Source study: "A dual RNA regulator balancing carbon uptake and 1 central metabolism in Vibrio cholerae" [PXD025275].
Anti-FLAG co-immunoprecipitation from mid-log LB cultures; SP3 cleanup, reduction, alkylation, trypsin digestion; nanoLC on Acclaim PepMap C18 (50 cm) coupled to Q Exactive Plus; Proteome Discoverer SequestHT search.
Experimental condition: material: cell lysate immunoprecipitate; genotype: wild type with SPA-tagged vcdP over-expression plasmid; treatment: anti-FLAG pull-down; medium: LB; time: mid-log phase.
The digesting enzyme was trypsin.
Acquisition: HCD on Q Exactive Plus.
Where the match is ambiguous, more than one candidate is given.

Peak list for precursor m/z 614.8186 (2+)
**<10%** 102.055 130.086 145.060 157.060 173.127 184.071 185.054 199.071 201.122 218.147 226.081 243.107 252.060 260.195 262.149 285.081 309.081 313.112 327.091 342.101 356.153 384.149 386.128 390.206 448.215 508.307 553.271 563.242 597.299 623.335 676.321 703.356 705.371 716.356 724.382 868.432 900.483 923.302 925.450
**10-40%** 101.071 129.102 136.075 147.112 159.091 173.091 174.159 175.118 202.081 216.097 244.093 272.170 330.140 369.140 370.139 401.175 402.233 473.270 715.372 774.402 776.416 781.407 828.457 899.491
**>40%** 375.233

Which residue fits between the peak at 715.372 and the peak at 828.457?
Observed difference: 113.085. Matching residue: leucine or isoleucine (L/I). Residue mass: 113.084.

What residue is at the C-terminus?
Lysine (K)

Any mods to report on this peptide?
No reportable modification.

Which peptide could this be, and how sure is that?
1. SNQAINQAPSAK [0.99]

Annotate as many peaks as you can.
101.071	immonium Q
129.102	y1-H2O
130.086	y1-NH3
147.112	y1
184.071	b2-H2O
185.054	b2-NH3
201.122	y2-NH3
202.081	b2
218.147	y2
313.112	b3-NH3
330.140	b3
384.149	b4-NH3
401.175	b4
402.233	y4
473.270	y5
715.372	y7
828.457	y8
899.491	y9